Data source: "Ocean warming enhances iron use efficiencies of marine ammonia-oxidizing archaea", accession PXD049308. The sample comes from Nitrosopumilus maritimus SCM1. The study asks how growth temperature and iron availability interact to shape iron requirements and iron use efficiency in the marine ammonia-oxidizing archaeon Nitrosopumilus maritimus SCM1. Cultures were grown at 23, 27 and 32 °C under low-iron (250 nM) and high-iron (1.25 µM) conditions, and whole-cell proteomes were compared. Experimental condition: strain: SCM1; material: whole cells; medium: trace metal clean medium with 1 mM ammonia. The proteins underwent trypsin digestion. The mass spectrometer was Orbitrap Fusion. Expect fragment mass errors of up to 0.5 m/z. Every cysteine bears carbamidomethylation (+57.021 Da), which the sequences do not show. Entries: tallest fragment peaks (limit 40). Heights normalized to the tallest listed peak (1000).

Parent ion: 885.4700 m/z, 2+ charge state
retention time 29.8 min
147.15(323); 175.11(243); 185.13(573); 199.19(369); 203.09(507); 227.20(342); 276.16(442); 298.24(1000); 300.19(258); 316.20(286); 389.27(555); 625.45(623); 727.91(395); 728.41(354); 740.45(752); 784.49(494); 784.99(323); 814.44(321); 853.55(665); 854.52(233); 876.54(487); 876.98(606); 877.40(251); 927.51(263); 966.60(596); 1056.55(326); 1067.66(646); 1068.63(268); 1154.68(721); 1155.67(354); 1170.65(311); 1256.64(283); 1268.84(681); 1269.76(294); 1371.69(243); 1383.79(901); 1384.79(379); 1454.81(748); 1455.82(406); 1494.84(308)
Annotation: 147.15 -> y1+ | 175.11 -> a2+ | 185.13 -> b2-H2O+ | 203.09 -> b2+ | 276.16 -> y2+ | 298.24 -> b3-H2O+ | 316.20 -> b3+ | 389.27 -> y3+ | 625.45 -> y5+ | 727.91 -> y13++ | 740.45 -> y6+ | 784.49 -> y14++ | 853.55 -> y7+ | 854.52 -> y7+ isotope | 876.54 -> precursor-H2O++ | 966.60 -> y8+ | 1067.66 -> y9+ | 1068.63 -> y9+ isotope | 1154.68 -> y10+ | 1155.67 -> y10+ isotope | 1268.84 -> y11+ | 1269.76 -> y11+ isotope | 1383.79 -> y12+ | 1384.79 -> y12+ isotope | 1454.81 -> y13+ | 1455.82 -> y13+ isotope | 1494.84 -> b14+
Possible identities:
1. TTLADNSTLIDHVIEK: 99%
Modifications: none
Chemical formula: C76H128N20O28
Theoretical neutral mass: 1768.9207 Da
Precursor mass error: +2.7 ppm
Backbone bonds with an ion: 13 of 15
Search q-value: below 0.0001
Protein match: dolichyl-phosphooligosaccharide-protein glycotransferase (Nmar_0075, A9A114)
Position in protein: 532-547
Residues the ladder does not order: H12-V13